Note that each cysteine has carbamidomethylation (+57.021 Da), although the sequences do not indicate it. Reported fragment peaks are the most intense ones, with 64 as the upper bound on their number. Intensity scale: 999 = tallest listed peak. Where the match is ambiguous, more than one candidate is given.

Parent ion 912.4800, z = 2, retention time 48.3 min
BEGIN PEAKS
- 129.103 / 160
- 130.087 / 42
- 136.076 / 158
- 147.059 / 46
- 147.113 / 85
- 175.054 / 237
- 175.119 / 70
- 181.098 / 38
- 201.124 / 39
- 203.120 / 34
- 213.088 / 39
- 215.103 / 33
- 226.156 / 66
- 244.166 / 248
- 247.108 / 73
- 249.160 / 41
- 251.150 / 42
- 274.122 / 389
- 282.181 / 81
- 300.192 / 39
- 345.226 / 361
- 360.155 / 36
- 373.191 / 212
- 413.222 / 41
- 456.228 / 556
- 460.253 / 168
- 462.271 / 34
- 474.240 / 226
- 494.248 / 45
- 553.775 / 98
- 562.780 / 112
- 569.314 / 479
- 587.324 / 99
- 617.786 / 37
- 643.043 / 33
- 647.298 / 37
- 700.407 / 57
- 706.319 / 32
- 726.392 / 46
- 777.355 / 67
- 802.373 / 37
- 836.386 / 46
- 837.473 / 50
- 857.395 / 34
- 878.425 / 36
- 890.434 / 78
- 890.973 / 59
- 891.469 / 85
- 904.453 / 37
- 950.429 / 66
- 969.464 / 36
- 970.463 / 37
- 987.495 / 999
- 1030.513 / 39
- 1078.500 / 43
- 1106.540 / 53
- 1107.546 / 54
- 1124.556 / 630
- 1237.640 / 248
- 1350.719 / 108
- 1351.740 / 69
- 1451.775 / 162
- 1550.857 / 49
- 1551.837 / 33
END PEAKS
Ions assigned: y1 = 175.119; y3 = 345.226; y4 = 460.253; y6 = 706.319; y7 = 777.355; y8 = 890.434; y9 = 987.495; y9++ = 494.248; y10 = 1124.556; y10++ = 562.780; y11 = 1237.640; y12 = 1350.719; y13 = 1451.775; y13++ = 726.392; b1 = 175.054; b2 = 274.122; b3 = 373.191; b4 = 474.240; b5 = 587.324; b6 = 700.407; b7 = 837.473; y9-NH3 = 970.463; y10-H2O = 1106.540; y10-H2O++ = 553.775; b4-H2O = 456.228; b5-H2O = 569.314; a1 = 147.059; int. VT = 201.124; int. IH = 251.150; int. PIA = 282.181; int. VVT = 300.192; int. PIAM = 413.222; y10-H2O isotope = 1107.546
Potential peptides:
#1 [Carbamyl]-MVVTLIHPIAMDDGLR (very likely)
Modified residues: carbamylation on the N-terminus; Precursor error: +1.1 ppm; Intensity explained: 76%; Backbone bonds with an ion: 13 of 15; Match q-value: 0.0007

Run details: Digestion: trypsin. Acquired on Q Exactive with HCD.